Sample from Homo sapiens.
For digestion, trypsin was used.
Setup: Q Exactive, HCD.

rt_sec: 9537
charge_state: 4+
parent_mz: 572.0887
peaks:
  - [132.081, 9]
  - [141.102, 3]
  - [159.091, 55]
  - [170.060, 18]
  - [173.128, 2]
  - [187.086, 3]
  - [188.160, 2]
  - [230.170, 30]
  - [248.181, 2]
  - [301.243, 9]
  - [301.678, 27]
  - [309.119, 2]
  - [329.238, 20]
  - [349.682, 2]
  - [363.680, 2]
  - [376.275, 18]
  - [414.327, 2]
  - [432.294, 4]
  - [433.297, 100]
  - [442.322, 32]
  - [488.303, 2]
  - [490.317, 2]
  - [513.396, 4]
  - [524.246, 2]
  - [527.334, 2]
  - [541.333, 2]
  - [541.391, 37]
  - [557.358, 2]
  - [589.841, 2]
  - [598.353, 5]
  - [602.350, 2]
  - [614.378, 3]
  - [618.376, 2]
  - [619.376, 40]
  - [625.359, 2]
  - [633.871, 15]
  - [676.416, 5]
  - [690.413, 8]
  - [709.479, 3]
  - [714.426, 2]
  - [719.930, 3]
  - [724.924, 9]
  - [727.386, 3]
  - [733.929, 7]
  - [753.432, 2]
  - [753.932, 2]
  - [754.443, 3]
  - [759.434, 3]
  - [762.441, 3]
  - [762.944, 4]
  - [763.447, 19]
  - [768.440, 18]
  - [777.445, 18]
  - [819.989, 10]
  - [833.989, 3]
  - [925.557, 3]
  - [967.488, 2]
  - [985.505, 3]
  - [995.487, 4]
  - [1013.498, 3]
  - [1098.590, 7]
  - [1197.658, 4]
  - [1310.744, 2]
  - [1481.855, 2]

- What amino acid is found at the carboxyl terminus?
  Lysine, K.

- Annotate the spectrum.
  376.275: y1 | 433.297: y2 | 619.376: y3 | 329.238: b1 | 442.322: b2 | 541.391: b3 | 709.479: b5 | 925.557: b7 | 541.333: b8 2+ | 598.353: b9 2+ | 633.871: b10 2+ | 690.413: b11 2+ | 733.929: b12 2+ | 777.445: b13 2+ | 833.989: b14 2+ | 602.350: y3-NH3 | 301.678: y3-NH3 2+ | 589.841: b9-NH3 2+ | 625.359: b10-NH3 2+ | 724.924: b12-H2O 2+ | 768.440: b13-H2O 2+ | 301.243: a1 | 414.327: a2 | 513.396: a3 | 159.091: immonium W | 230.170: whole tag

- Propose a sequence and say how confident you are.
  1. (+229.16)-VLVPATDRNALSSLWGK(+229.16) (confident)

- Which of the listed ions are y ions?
  y1, y2 and y3.

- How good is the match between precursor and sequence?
  Error in ppm: -2.3 (calculated m/z 572.0900).

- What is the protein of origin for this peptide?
  Eukaryotic translation initiation factor 3 subunit E (EIF3E, P60228), residues 156 to 172.

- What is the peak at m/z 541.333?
  mz=541.333; ion=b8 2+; description=the first 8 residues (VLVPATDR), charge 2+